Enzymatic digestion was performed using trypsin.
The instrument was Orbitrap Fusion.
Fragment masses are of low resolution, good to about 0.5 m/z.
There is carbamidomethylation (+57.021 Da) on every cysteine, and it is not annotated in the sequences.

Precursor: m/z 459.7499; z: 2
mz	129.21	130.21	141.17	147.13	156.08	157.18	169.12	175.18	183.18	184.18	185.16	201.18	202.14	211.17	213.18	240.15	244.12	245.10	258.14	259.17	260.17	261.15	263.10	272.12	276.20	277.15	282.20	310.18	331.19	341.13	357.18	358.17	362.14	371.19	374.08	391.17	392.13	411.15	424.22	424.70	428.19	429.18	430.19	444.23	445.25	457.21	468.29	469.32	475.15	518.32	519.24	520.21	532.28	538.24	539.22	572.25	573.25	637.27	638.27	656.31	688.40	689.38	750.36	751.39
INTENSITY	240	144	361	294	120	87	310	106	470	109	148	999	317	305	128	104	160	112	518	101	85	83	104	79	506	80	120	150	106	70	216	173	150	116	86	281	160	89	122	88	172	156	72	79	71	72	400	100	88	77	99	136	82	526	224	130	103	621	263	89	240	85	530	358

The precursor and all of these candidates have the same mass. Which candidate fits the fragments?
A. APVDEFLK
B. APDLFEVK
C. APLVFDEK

APLVFDEK, choice C.

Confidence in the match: near certain
What each peak is: 637.27 (y5), 750.36 (y6), 538.24 (y4), 258.14 (y2-18), 276.20 (y2), 141.17 (a2), 169.12 (b2), 147.13 (y1), 391.17 (y3), 638.27 (y5 M+1), 539.22 (y4 M+1), 520.21 (y4-18), 424.22 (y7^2+), 282.20 (b3)